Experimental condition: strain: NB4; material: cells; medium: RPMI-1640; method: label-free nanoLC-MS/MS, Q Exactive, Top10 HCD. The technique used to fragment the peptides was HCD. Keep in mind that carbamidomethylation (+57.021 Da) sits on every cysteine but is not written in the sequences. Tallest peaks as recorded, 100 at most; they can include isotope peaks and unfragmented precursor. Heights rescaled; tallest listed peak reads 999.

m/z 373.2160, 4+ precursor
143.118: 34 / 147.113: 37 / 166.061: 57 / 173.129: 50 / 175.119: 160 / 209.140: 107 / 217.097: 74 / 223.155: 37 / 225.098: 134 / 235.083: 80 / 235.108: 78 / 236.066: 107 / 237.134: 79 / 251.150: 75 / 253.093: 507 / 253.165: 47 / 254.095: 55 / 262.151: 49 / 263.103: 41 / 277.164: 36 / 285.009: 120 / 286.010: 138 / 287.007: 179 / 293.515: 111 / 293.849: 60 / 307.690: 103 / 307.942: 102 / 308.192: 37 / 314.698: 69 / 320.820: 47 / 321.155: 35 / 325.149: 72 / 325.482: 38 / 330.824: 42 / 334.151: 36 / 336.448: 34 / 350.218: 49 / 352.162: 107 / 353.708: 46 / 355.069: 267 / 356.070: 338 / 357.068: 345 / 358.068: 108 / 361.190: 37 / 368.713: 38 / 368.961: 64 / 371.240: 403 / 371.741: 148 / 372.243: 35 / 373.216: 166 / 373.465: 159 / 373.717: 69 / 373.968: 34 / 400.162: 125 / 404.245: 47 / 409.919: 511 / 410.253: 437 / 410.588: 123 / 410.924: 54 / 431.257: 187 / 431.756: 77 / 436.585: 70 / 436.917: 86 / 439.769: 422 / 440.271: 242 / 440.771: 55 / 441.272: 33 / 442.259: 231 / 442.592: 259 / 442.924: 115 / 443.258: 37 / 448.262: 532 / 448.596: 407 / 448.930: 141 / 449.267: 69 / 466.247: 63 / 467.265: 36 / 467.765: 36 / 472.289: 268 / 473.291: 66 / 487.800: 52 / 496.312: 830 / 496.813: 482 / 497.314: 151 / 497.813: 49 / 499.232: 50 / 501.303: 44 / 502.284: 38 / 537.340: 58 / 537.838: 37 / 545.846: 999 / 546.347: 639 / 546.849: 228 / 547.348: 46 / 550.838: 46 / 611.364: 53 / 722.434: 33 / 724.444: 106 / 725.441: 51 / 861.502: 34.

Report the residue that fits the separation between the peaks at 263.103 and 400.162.
The step is 137.059; histidine (H) has residue mass 137.059 and matches it.

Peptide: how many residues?
The peptide has 12 residues.

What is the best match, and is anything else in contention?
FDHVLHLRPLSR
Chance of being right: 99%
Not ruled out: none

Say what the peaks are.
175.119: y(1)+; 209.140: internal HV-CO; 223.155: internal LH-CO; 225.098: internal DH-CO; 235.108: a(2)+; 237.134: internal HV; 251.150: internal LH; 253.093: internal DH; 254.095: internal DH M+1; 262.151: y(2)+; 263.103: b(2)+; 293.515: y(7)+++; 293.849: y(7)+++ M+1; 307.690: y(10)++++; 307.942: y(10)++++ M+1; 308.192: y(10)++++ M+2; 314.698: y(5)++; 336.448: y(11)++++; 350.218: internal HVL; 352.162: internal DHV; 368.713: parent-H2O++++; 368.961: parent-NH3++++; 371.240: y(6)++; 371.741: y(6)++ M+1; 372.243: y(6)++ M+2; 373.216: parent++++; 373.465: parent++++ M+1; 373.717: parent++++ M+2; 373.968: parent++++ M+3; 400.162: b(3)+; 409.919: y(10)+++; 410.253: y(10)+++ M+1; 410.588: y(10)+++ M+2; 410.924: y(10)+++ M+3; 431.257: y(7)-NH3++; 431.756: y(7)-NH3++ M+1; 439.769: y(7)++; 440.271: y(7)++ M+1; 440.771: y(7)++ M+2; 441.272: y(7)++ M+3; 448.262: y(11)+++; 448.596: y(11)+++ M+1; 448.930: y(11)+++ M+2; 449.267: y(11)+++ M+3; 472.289: y(4)+; 473.291: y(4)+ M+1; 487.800: y(8)-NH3++; 496.312: y(8)++; 496.813: y(8)++ M+1; 497.314: y(8)++ M+2; 497.813: y(8)++ M+3; 499.232: b(4)+; 545.846: y(9)++; 546.347: y(9)++ M+1; 546.849: y(9)++ M+2; 547.348: y(9)++ M+3; 611.364: y(5)-NH3+; 724.444: y(6)-NH3+; 725.441: y(6)-NH3+ M+1; 861.502: y(7)-NH3+